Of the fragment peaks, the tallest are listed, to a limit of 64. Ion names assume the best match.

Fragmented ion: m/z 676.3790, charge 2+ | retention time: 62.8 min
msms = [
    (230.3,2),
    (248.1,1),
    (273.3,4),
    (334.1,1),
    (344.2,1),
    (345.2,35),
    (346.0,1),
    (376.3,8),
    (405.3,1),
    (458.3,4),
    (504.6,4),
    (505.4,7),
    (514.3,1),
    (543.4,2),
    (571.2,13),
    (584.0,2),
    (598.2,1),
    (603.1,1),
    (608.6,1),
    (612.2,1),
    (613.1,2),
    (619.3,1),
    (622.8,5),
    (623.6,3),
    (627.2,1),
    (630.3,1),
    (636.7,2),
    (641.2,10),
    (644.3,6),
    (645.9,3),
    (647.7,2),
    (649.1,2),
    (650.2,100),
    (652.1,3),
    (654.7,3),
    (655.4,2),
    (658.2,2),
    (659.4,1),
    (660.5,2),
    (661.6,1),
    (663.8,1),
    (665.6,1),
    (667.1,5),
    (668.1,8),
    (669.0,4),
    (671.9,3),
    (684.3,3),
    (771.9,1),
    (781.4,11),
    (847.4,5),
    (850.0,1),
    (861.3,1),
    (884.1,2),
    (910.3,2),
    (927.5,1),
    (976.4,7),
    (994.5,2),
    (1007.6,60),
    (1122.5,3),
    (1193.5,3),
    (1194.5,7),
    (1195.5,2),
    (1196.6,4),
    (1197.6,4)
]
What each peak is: 376.3: y1 +K(+229.16) | 505.4: y2 +E | 781.4: y4 +LY | 1007.6: y6 +PE | 345.2: b1 +(+229.16)-D | 571.2: b3 +PE | 684.3: b4 +L | 847.4: b5 +Y | 976.4: b6 +E | 650.2: y3-H2O
Interpretation: (+229.16)-DPELYEK(+229.16) (confident)
Molecular formula: C56[13C]8H100N10[15N]2O19
Precursor mass error: -0.2 ppm
Bonds covered: 5 of 6
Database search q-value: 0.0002
Species: Mus musculus
Order not fixed by the main ion series: P2-E3

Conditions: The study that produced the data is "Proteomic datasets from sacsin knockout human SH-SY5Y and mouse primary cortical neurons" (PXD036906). The sample is from Mus musculus. Peptides were generated by digestion with trypsin. Fragmentation was done with CID. The fragment scans are low resolution (about ±0.5 m/z).